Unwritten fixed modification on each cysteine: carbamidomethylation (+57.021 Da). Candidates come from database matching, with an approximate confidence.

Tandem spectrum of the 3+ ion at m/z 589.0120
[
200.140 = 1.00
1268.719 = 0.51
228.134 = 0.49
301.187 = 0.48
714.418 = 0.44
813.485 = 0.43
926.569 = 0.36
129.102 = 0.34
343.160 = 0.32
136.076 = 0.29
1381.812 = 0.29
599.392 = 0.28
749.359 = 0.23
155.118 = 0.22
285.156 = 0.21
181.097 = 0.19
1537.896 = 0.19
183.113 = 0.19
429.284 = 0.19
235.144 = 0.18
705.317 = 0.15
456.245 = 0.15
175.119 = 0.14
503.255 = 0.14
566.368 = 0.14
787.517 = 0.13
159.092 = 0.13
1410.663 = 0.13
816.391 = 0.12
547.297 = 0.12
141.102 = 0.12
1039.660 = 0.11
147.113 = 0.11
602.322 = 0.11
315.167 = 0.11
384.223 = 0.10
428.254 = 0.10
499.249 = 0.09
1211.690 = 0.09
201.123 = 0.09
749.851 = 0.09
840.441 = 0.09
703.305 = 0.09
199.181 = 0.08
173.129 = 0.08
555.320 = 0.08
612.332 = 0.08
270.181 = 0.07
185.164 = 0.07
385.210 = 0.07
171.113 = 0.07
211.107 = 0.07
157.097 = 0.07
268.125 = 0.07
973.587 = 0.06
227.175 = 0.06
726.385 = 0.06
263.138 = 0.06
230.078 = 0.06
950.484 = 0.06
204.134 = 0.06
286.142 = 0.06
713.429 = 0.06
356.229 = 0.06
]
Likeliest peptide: NIGVIGGDILVDGIKPGK
Chance of being right: 0.99
Mods: none; Formula: C79H137N21O24; Calculated mass: 1764.0145 Da; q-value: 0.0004; From protein: ABC transporter domain-containing protein (SMACR_00699, A0A8S9A041); Order taken from the database: N1-I2, G7-D8, G13-I14
Assignments: 147.113 [y(1)]; 204.134 [y(2)]; 301.187 [y(3)]; 429.284 [y(4)]; 599.392 [y(6)]; 714.418 [y(7)]; 813.485 [y(8)]; 926.569 [y(9)]; 1039.660 [y(10)]; 1211.690 [y(12)]; 1268.719 [y(13)]; 1381.812 [y(14)]; 1537.896 [y(16)]; 228.134 [b(2)]; 285.156 [b(3)]; 384.223 [b(4)]; 726.385 [b(8)]; 129.102 [y(1)-H2O]; 211.107 [b(2)-NH3]; 268.125 [b(3)-NH3]; 200.140 [a(2)]; 356.229 [a(4)]; 157.097 [int GV]; 171.113 [int IG]; 199.181 [int IL-CO]; 227.175 [int IL]; 230.078 [int GGD]; 270.181 [int IGV]; 286.142 [int GDI]; 343.160 [int IGGD]; 385.210 [int LVDG]

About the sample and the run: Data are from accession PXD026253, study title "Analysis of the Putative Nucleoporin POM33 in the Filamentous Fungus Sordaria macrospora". The sample was sourced from Sordaria macrospora. Recorded for this sample: material: mycelium; medium: biomalt maize medium (BMM), liquid; time: 3 days growth; extract: anti-TagRFP-T pulldown, in-gel tryptic digest. The peptides come from proteins digested with trypsin. Which instrument? Q Exactive HF. Where isotope peaks gave a fragment's charge, it was converted to its singly charged m/z.